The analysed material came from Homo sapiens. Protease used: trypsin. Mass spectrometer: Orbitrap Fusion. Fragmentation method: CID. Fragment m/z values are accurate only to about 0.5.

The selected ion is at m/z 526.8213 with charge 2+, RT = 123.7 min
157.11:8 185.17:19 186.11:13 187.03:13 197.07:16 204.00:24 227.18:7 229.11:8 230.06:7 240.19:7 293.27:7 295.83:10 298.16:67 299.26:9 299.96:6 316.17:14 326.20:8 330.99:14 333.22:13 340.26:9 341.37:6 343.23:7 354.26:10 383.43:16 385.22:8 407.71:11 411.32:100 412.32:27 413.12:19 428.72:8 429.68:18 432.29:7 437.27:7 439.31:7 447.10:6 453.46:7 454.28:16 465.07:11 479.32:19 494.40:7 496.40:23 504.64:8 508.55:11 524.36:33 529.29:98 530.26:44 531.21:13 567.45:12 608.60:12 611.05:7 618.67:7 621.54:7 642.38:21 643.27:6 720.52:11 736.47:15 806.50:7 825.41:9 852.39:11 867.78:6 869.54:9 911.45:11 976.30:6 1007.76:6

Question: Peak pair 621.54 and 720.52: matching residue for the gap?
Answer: Gap of 98.98 observed, consistent with residue mass 99.07 for valine (V).

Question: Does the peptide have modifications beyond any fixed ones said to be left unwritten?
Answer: No, none.

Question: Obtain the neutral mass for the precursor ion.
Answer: A neutral mass of 1051.628 Da follows from (m/z − 1.00728) × 2.

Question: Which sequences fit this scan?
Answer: ALLLLPVEQG 0.99

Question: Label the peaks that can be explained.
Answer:
* 157.11 = a2
* 185.17 = b2
* 204.00 = y2
* 298.16 = b3
* 316.17 = y3-NH3
* 333.22 = y3
* 411.32 = b4
* 412.32 = b4 isotope
* 432.29 = y4
* 496.40 = a5
* 524.36 = b5
* 529.29 = y5
* 530.26 = y5 isotope
* 621.54 = b6
* 642.38 = y6
* 643.27 = y6 isotope
* 720.52 = b7